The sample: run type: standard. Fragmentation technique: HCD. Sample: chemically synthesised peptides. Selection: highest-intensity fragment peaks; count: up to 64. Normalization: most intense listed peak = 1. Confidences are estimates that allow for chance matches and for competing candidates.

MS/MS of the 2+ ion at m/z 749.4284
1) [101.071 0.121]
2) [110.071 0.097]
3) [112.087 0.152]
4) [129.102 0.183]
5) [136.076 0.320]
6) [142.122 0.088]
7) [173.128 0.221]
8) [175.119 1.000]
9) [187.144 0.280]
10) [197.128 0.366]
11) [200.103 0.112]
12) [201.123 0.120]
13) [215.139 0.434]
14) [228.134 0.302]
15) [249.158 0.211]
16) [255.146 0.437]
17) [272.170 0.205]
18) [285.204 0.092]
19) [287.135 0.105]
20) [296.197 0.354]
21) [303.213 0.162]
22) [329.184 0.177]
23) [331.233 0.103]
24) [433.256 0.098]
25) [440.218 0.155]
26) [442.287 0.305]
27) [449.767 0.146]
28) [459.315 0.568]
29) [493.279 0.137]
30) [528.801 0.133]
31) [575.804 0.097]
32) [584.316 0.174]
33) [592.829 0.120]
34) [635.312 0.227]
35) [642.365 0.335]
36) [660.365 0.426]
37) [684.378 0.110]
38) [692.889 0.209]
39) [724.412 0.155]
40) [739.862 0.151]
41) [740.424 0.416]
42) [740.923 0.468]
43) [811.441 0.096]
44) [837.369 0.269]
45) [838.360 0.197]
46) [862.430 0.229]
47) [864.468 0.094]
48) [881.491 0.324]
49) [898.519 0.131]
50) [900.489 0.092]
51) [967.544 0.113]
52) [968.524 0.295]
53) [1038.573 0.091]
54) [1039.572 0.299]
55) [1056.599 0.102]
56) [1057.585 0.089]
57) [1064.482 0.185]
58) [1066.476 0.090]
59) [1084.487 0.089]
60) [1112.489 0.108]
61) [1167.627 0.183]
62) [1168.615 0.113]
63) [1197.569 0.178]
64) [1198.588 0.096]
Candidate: ITVQASPNLDKRR (prob. 99%)
Modifications: none | Molecular formula: C63H112N22O20 | Theoretical neutral mass: 1496.8423 Da | Mass error: -0.1 ppm | Precursor neutral mass: 1496.842 Da | Order not fixed by the main ion series: P7-N8, L9-D10
Peak assignments:
mz,ion
175.119,y1
459.315,y3
740.923,parent-NH3²⁺
215.139,b2
740.424,parent-H2O²⁺
197.128,b2-H2O
296.197,b3-H2O
642.365,y11²⁺
881.491,y7-NH3
442.287,y3-NH3
228.134,internal-VQ
1039.572,y9-NH3
968.524,y8-NH3
187.144,a2
173.128,internal-TV-CO
692.889,y12²⁺
1167.627,b11
329.184,internal-TVQ
584.316,b11²⁺
724.412,internal-PNLDKR
112.087,R-NH3 immonium
449.767,y7²⁺
493.279,y8²⁺
528.801,y9²⁺
898.519,y7
101.071,Q immonium
592.829,y10²⁺
201.123,internal-TV
967.544,y8-H2O
200.103,internal-QA
684.378,y12-NH3²⁺
287.135,internal-QAS
1056.599,y9
575.804,b11-NH3²⁺
811.441,b8
285.204,internal-KR
1038.573,y9-H2O